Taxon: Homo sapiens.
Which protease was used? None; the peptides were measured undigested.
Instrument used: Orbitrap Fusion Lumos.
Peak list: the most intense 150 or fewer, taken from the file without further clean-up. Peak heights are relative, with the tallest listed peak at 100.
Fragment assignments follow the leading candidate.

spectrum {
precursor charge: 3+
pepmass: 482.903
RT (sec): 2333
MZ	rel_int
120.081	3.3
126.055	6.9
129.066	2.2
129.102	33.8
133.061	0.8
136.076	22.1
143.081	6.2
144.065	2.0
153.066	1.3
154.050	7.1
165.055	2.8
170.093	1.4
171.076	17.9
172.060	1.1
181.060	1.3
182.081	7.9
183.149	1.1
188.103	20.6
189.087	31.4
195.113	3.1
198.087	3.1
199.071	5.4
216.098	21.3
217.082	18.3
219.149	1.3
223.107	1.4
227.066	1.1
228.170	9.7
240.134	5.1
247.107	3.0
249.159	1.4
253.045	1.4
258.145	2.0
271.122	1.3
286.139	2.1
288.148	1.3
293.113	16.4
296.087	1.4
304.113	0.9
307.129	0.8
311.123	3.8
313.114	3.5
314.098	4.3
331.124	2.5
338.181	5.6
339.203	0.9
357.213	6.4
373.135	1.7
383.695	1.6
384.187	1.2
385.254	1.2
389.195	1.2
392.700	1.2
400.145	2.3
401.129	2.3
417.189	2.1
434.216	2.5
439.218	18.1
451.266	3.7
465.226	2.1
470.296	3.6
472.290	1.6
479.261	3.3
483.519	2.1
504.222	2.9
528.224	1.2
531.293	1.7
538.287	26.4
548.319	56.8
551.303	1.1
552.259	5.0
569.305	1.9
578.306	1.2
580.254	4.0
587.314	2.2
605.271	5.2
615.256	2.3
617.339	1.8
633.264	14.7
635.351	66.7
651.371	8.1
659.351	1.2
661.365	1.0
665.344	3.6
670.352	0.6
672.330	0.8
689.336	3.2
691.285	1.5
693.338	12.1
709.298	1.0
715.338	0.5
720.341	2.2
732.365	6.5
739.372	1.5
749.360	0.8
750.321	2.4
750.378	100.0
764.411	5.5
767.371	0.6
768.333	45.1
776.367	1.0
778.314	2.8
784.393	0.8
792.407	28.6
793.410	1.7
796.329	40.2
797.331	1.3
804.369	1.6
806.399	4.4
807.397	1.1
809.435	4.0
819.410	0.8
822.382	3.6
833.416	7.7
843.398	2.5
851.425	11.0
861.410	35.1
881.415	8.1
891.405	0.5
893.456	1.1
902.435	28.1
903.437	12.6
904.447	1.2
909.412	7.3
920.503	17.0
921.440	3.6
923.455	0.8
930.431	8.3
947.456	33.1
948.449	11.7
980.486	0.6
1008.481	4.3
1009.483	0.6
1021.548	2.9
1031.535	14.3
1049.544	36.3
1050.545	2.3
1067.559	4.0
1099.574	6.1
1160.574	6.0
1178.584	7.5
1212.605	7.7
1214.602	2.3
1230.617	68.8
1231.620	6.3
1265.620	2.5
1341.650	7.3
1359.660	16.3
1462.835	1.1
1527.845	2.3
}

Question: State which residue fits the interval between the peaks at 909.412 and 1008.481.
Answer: With a residue mass of 99.068, valine (V) matches the gap of 99.069.

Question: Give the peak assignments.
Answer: 182.08 y1 | 311.12 y2 | 439.22 y3 | 538.29 y4 | 651.37 y5 | 1099.57 y8 | 1230.62 y9 | 1359.66 y10 | 217.08 b2 | 504.22 b4 | 633.26 b5 | 796.33 b6 | 909.41 b7 | 1008.48 b8 | 1265.62 b10 | 293.11 y2-18 | 1212.61 y9-18 | 1341.65 y10-18 | 199.07 b2-18 | 615.26 b5-18 | 778.31 b6-18 | 891.41 b7-18 | 189.09 a2 | 605.27 a5 | 768.33 a6 | 881.42 a7 | 980.49 a8 | 339.20 internal-VKE-18 | 357.21 internal-VKE | 417.19 internal-EMR | 470.30 internal-IVKE | 580.25 internal-MREY | 136.08 Imm-Y | 797.33 b6 isotope | 1009.48 b8 isotope | 1231.62 y9 isotope

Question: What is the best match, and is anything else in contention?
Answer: SEMREYIVKEY
Estimated confidence: 0.99
Competing matches: none found